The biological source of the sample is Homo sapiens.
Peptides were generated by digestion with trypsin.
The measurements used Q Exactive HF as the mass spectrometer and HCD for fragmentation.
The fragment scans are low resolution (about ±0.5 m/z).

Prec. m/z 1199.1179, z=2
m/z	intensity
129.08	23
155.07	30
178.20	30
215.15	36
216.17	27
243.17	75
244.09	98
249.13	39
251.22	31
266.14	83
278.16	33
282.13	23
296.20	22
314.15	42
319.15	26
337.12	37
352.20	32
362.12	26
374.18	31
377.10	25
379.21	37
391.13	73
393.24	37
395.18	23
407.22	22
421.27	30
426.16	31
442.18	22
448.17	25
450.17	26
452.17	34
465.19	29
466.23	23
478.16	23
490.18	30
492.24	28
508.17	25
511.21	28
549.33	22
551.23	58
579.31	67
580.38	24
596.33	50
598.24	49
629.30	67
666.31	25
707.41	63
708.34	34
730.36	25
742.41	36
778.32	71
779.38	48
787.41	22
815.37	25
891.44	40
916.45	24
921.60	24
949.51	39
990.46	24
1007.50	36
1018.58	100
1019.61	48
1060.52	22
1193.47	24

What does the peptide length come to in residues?
20 amino acid residues.

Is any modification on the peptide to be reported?
None to report.

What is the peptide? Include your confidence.
1. LEAQHQALVTLWHQLHVDMK [fairly high]

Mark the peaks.
y_1-H2O at 129.08 | a_2 at 215.15 | b_2 at 243.17 | y_2 at 278.16 | b_3-H2O at 296.20 | b_3 at 314.15 | y_3 at 393.24 | b_4 at 442.18 | y_4 at 492.24 | b_5 at 579.31 | b_5 M+1 at 580.38 | y_5 at 629.30 | b_6 at 707.41 | b_6 M+1 at 708.34 | y_6 at 742.41 | b_7 at 778.32 | b_8 at 891.44 | b_9 or y_8-NH3 at 990.46 | y_8 at 1007.50 | b_18²⁺ at 1060.52 | y_9 at 1193.47

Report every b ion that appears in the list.
b2, b3, b4, b5, b6, b7, b8 and b18.

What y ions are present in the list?
y2, y3, y4, y5, y6, y8 and y9.

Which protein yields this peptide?
Plectin (PLEC, Q15149), residues 1009 to 1028.

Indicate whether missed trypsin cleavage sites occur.
Zero.